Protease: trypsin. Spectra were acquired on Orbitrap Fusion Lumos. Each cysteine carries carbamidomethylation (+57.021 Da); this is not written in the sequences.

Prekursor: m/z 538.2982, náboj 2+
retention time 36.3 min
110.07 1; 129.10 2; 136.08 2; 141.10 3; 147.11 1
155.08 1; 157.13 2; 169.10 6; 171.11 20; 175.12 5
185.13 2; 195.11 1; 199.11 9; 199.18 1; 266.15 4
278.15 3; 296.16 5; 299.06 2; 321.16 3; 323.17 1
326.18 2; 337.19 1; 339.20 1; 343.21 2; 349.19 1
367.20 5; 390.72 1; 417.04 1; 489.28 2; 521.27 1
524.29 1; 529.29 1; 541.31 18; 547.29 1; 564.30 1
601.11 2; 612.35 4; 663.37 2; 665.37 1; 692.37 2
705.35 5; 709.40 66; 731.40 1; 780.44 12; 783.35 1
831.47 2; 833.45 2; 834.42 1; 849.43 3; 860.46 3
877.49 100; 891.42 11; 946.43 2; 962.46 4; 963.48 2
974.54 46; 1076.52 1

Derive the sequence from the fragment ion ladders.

Given a precursor m/z of 538.2982 and a charge of 2+, the neutral mass equals 1074.582 Da.

y series (read from the C-terminus; start 19.018, water plus a proton):
y1 175.12: +156.10 = R
y3 343.21: +168.09 = maybe A + P; order not shown
y5 541.31: +198.10 = maybe P + T; order not shown
y6 612.35: +71.04 = A
y7 709.40: +97.05 = P
y8 780.44: +71.04 = A
y9 877.49: +97.05 = P
y10 974.54: +97.05 = P
From the final y ion to the whole peptide (MH+): 101.05 = T

b ladder, starting at 1.007 for a proton, read from the N-terminus:
b2 199.11: +198.10 = maybe P + T; order not shown
b3 296.16: +97.05 = P
b4 367.20: +71.04 = A

From these steps alone: TPPAPA[198.10][168.09]R.

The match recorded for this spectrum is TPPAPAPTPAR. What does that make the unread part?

- PT: calculated 198.100, observed 198.10
- PA: calculated 168.090, observed 168.09
Whole peptide: calculated 1074.582 Da, measured 1074.582.

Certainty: 99%
Peaks accounted for: int(PA-CO) 141.10, int(PA) 169.10, a2+ 171.11, y1+ 175.12, int(PP) 195.11, b2+ 199.11, int(PPA) 266.15, b3-H2O+ 278.15, b3+ 296.16, y3-NH3+ 326.18, int(PAPA) 337.19, a4+ 339.20, y3+ 343.21, b4-H2O+ 349.19, b4+ 367.20, y8++ 390.72, y5-NH3+ 524.29, p-H2O++ 529.29, y5+ 541.31, y6+ 612.35, y7-NH3+ 692.37, y7+ 709.40, y8+ 780.44, y9-NH3+ 860.46, y9+ 877.49, y10+ 974.54